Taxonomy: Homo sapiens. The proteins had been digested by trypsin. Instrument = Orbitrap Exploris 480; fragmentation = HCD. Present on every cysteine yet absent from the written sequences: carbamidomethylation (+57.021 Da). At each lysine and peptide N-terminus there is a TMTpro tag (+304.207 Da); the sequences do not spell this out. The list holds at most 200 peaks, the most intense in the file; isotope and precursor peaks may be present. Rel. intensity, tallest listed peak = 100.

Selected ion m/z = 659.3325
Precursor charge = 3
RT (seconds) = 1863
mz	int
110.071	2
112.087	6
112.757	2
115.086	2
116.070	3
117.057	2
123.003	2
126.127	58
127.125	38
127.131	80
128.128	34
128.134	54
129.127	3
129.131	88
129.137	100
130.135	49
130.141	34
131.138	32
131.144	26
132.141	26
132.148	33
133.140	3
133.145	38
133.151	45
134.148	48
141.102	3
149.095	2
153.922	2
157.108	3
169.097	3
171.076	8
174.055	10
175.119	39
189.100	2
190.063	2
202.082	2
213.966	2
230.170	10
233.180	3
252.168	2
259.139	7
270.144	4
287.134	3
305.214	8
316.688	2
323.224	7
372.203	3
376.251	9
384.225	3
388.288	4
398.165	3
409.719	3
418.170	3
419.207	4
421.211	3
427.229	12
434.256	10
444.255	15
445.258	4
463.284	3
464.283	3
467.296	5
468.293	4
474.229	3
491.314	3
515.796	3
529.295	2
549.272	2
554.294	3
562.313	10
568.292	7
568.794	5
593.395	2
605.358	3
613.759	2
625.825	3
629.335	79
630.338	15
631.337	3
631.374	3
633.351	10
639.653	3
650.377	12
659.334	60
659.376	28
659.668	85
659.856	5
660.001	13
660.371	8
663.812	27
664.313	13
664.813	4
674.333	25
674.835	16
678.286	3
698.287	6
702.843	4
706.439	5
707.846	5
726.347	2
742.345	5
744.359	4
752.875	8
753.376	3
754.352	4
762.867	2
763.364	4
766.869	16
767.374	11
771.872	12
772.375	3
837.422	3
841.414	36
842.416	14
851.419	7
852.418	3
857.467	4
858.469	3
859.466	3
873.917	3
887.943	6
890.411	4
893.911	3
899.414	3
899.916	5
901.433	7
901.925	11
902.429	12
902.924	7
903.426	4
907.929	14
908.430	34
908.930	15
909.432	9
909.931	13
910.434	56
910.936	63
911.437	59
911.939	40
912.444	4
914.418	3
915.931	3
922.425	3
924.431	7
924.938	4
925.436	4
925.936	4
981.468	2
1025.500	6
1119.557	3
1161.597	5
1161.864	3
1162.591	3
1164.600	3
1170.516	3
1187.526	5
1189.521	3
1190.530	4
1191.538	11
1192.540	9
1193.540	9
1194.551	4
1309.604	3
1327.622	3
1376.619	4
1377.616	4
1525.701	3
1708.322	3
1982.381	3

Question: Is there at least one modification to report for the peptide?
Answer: Yes. On the peptide: dioxidation on W4.

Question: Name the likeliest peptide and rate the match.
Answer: EQAW(+31.99)QRPDGQPATR
Est. probability: 0.90

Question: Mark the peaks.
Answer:
  129.137 reporter
  129.131 reporter
  659.668 precursor^3 13C
  127.131 reporter
  629.335 y6
  659.334 precursor^3
  126.127 reporter
  128.134 reporter
  130.135 reporter
  134.148 reporter
  133.151 reporter
  175.119 y1
  133.145 reporter
  127.125 reporter
  841.414 y8
  130.141 reporter
  128.128 reporter
  132.148 reporter
  131.138 reporter
  663.812 y11-NH3^2
  131.144 reporter
  132.141 reporter
  674.333 b8^2
  766.869 b10^2
  674.835 b8^2 13C
  630.338 y6 13C
  444.255 y4
  842.416 y8 13C
  664.313 y11-NH3^2 13C
  660.001 precursor^3 13C2
  427.229 y4-NH3
  771.872 y13^2
  767.374 b10^2 13C
  562.313 b2
  434.256 b1
  633.351 b3
  305.214 whole tag
  259.139 y2-NH3
  568.292 b6^2
  851.419 b4
  901.433 b13^2
  112.087 R-NH3 immonium
  568.794 b6^2 13C
  707.846 y12^2
  445.258 y4 13C
  664.813 y11-NH3^2 13C2
  702.843 b9^2
  270.144 internal-PAT
  763.364 y13-NH3^2
  744.359 y7
  133.140 reporter
  605.358 a3
  129.127 reporter
  1525.701 y13-NH3
  421.211 y8^2
  772.375 y13^2 13C
  169.097 internal-PA
  631.337 y6 13C2
  157.108 y1-H2O
  418.170 internal-QAW(+31.99)
  398.165 internal-PDGQ
  141.102 internal-PA-CO
  852.418 b4 13C
  762.867 y13-H2O^2
  726.347 y7-H2O

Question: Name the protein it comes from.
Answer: Basement membrane-specific heparan sulfate proteoglycan core protein (HSPG2, P98160), residues 1061 to 1074.

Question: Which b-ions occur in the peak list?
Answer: b1, b2, b3, b4, b6, b8, b9, b10 and b13.